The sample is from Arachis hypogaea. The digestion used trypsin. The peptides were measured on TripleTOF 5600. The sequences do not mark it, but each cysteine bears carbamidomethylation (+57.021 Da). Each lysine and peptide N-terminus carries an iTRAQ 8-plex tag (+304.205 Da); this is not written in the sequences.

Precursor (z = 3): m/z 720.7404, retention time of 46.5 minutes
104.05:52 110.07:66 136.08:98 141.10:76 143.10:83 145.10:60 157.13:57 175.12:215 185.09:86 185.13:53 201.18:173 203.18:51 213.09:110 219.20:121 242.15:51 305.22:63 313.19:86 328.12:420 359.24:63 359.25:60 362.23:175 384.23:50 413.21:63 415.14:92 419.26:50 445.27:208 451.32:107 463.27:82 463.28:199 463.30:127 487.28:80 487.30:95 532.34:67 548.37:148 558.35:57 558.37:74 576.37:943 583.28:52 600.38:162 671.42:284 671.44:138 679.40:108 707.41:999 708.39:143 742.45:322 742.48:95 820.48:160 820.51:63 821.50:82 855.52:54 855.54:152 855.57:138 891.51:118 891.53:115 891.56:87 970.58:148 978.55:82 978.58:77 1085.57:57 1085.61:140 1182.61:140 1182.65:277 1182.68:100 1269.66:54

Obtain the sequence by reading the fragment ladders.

The precursor's neutral mass is 2159.199 Da, given m/z 720.7404 and charge 3+.

y series, C-terminal end first, starting from the mass of water plus a proton (19.018):
y1 175.12: +156.10 = R
y3 359.24: +184.12 = possibly A + L/I
y4 487.30: +128.06 = Q
y5 600.38: +113.08 = L/I
y6 671.42: +71.04 = A
y7 742.45: +71.03 = A
y8 855.54: +113.09 = L/I
y9 970.58: +115.04 = D
y10 1085.61: +115.03 = D
y11 1182.65: +97.04 = P
Mass difference, last y ion to MH+: 977.56 = residues left unassigned

From a start of one proton (1.007), the b ions read from the N-terminal end:
b1 362.23: +361.22 = G with the terminal +304.21
b2 463.28: +101.05 = T
b3 576.37: +113.09 = L/I
b4 707.41: +131.04 = M
b5 820.48: +113.07 = L/I
b6 891.53: +71.05 = A
b7 978.55: +87.02 = S

That gives GTLMLASPDDLAALQ<184.12>R; these steps do not settle the rest. L stands for leucine or isoleucine, which have the same mass.

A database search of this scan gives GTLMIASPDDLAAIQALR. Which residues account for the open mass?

184.12 Da is AL, whose residues add up to 184.121.
Its calculated mass is 2159.193 Da, and the precursor gives 2159.199.

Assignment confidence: very strong, 99%
Matched peaks: b4+ (707.41), b3+ (576.37), y7+ (742.45), y6+ (671.42), y11+ (1182.65), y1+ (175.12), b2-H2O+ (445.27), b2+ (463.28), b1+ (362.23), y5+ (600.38), b5+ (820.48), y8+ (855.54), y9+ (970.58), a3+ (548.37), y10+ (1085.61), b6+ (891.53), PD internal (213.09), y4+ (487.30), SPDD internal (415.14), SP internal (185.09), b7+ (978.55), y3+ (359.24), tag ion (305.22), IA-CO internal (157.13), b3-H2O+ (558.35), y12+ (1269.66), IA internal (185.13), imm(M) (104.05)